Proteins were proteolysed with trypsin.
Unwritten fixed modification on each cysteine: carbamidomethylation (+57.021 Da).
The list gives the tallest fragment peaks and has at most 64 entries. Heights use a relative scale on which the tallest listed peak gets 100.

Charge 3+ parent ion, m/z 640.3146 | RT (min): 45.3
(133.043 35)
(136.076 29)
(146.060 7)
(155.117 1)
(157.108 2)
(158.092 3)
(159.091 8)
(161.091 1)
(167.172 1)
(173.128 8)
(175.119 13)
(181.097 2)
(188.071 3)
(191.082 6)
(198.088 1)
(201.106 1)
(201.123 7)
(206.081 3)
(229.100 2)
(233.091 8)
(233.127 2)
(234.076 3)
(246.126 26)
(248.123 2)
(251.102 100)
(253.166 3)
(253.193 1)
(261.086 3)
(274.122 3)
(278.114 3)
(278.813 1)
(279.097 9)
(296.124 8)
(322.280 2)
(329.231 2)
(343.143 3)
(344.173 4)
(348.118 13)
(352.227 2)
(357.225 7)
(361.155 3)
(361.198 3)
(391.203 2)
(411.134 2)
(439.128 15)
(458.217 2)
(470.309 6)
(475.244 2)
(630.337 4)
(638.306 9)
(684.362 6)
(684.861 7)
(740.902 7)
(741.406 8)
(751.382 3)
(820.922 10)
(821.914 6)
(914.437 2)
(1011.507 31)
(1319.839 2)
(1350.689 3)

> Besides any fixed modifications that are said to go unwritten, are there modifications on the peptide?
No modifications to list.

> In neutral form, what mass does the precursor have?
M = (m/z − 1.00728) × 3 = 1917.922 Da.

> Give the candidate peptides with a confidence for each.
DYCISLRPYIYNWR (99%)

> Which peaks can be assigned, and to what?
133.043  imm. C(cam)
136.076  imm. Y
157.108  y1-H2O
158.092  y1-NH3
159.091  imm. W
173.128  internal IS-CO
175.119  y1
201.123  internal IS
246.126  internal CI-CO
251.102  a2
261.086  b2-H2O
274.122  internal CI
278.114  internal YN
279.097  b2
343.143  internal CIS-H2O
344.173  y2-NH3
357.225  internal SLR
361.155  internal CIS
361.198  y2
391.203  internal IYN
411.134  a3
439.128  b3
458.217  y3-NH3
470.309  internal ISLR
475.244  y3
638.306  y4
684.362  y10²⁺
684.861  y10²⁺+i
740.902  y11²⁺
741.406  y11²⁺+i
751.382  y5
820.922  y12²⁺
914.437  y6
1011.507  y7
1350.689  y10-NH3

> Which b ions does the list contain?
b2 and b3.